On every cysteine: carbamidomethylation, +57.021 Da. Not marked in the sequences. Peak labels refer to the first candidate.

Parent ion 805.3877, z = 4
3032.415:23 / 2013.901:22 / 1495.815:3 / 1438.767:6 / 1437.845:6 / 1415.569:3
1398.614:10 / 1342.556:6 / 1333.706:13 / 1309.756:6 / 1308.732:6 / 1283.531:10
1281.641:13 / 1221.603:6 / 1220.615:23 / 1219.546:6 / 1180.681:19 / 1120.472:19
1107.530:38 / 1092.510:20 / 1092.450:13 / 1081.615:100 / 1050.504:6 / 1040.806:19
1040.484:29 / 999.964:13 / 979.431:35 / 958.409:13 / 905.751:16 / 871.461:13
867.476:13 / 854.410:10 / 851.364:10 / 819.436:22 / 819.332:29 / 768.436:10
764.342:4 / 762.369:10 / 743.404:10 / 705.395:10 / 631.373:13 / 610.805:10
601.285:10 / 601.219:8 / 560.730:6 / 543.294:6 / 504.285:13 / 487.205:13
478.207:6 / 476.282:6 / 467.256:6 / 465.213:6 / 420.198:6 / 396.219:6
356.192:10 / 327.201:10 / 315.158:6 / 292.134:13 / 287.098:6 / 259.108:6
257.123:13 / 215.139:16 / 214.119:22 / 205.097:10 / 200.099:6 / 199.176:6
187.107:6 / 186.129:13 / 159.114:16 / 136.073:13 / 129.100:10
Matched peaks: y(6) 631.373, y(8) 819.436, y(10) 1050.504, y(11) 1107.530, y(12) 1220.615, y(12)^2 610.805, y(13) 1333.706, y(16)^2 854.410, y(24)^3 905.751, y(27) 3032.415, y(28)^3 1040.484, b(2) 187.107, b(5) 504.285, b(12) 1398.614, b(17)^2 999.964, a(2) 159.114, imm(Y) 136.073
Putative peptide: VSGFLDEYKDDEIDCVLLGCAGMAGLDKK
Assignment confidence: 0.90
Modified residues: only the fixed ones | Monoisotopic mass: 3217.4981 Da | Precursor error: +7.3 ppm | Bonds covered: 11 of 28 | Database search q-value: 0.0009 | Observed mass: 3217.522 Da | Order not shown by the fragments: G3-L5, D6-E12, D14-V16, C20-A21, G22-M23, A24-K29
Probably mixed in: GGSMHMFAPGFYGGNGIVGAQVPLGAGLAFAHK [z=4] - b(6) 601.219, b(8) 819.332, y(11) 1081.615, b(11) 1120.472, y(12) 1180.681, b(12) 1283.531

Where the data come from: Sample details: organism: Schwanniomyces etchellsii; strain: CECT 11406; material: yeast cells. Protease: trypsin. Analysis was carried out on TripleTOF 6600+.